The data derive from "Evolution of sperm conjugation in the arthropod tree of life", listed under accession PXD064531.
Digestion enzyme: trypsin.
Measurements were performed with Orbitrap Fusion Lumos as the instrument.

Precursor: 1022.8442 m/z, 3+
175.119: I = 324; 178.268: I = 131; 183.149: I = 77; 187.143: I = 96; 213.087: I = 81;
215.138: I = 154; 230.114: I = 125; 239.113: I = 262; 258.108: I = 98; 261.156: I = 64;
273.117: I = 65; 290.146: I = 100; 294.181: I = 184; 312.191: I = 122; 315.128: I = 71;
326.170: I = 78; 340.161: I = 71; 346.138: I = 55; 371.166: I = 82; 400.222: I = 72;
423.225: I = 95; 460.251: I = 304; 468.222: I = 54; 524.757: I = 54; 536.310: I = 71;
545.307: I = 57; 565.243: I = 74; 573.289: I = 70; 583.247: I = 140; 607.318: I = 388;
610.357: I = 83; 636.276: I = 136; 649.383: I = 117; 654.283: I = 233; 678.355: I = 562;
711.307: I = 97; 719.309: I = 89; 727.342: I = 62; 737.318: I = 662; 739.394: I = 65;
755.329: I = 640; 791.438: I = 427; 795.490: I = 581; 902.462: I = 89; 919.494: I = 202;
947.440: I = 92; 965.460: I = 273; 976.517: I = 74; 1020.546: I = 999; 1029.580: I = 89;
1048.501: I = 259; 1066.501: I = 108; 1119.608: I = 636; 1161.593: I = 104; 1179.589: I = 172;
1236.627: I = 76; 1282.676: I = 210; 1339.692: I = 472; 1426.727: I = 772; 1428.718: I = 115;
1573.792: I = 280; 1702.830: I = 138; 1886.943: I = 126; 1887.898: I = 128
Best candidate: THTQDATPLTLGQEFSGYVTQIAFGIDR
Probability correct: 99%
Modifications: none | Formula: C136H208N36O45 | Calculated monoisotopic mass: 3065.5094 Da | Mass error: +0.4 ppm | Bonds covered: 24 of 27 | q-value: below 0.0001 | Order taken from the database: T1-H2, P8-L9, G25-I26
Ions assigned: y1 = 175.12, internal LT-28 = 187.14, internal LT = 215.14, internal TQ = 230.11, b2 = 239.11, internal QE = 258.11, y2-17 = 273.12, y2 = 290.15, internal TPL-18 = 294.18, internal TPL = 312.19, internal QDA = 315.13, b3 = 340.16, y4 = 460.25, b4 = 468.22, b10-18^2+ = 524.76, b5-18 = 565.24, b5 = 583.25, y5 = 607.32, internal PLTLGQ = 610.36, b6-18 = 636.28, b6 = 654.28, y6 = 678.36, b7-18 = 737.32, b7 = 755.33, y7 = 791.44, y8-17 = 902.46, y8 = 919.49, b9-18 = 947.44, b9 = 965.46, y9 = 1020.55, b10-18 = 1048.50, b10 = 1066.50, y10 = 1119.61, b11-18 = 1161.59, b11 = 1179.59, b12 = 1236.63, y11 = 1282.68, y12 = 1339.69, y13 = 1426.73, y14 = 1573.79, y15 = 1702.83, y17 = 1887.90